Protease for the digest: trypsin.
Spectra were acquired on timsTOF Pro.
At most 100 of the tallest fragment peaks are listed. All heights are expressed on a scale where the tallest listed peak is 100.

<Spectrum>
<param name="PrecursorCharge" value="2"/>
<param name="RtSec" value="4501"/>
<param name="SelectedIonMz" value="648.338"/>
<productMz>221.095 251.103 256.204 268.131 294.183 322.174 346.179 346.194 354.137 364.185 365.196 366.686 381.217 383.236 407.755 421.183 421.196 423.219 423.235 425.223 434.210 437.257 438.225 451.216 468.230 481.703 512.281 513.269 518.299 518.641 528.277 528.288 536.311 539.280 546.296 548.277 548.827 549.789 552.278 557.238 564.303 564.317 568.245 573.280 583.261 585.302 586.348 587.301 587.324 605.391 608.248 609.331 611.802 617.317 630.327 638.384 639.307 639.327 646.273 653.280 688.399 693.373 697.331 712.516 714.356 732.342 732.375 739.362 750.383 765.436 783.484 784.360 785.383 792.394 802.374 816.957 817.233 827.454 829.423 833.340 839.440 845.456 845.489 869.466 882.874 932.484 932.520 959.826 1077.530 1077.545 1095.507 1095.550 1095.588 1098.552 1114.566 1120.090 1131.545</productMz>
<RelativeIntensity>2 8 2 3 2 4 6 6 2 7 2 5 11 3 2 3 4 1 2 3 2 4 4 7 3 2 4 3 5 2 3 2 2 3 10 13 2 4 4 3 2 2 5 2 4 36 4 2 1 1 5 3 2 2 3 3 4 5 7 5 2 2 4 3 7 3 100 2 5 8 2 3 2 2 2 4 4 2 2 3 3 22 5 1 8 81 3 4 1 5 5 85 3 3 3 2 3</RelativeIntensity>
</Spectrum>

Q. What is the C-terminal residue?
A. K (lysine).

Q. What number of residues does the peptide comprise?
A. Length: 11 residues.

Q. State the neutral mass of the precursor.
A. 1294.661 Da [(m/z − 1.00728) × 2].

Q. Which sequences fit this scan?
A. TVYSIFGFSFK
Confidence: secure, 99%

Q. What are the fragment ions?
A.
294.18  y2 +FK
381.22  y3 +S
528.28  y4 +F
585.30  y5 +G
732.38  y6 +F
366.69  y6++
845.46  y7 +I
423.24  y7++
932.48  y8 +S
1095.55  y9 +Y
548.28  y9++
364.19  b3 +TVY
451.22  b4 +S
564.30  b5 +I
714.36  y6-H2O
827.45  y7-H2O
1077.55  y9-H2O
539.28  y9-H2O++
346.18  b3-H2O
546.30  b5-H2O
693.37  b6-H2O
750.38  b7-H2O
1131.55  b10-H2O
536.31  a5
639.33  precursor-H2O++
251.10  int. YS

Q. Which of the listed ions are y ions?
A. y2, y3, y4, y5, y6, y7, y8 and y9.

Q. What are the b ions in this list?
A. b3, b4 and b5.

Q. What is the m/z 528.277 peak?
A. At m/z 528.277 the ion is y4, which denotes the last 4 residues (FSFK), charge 1+.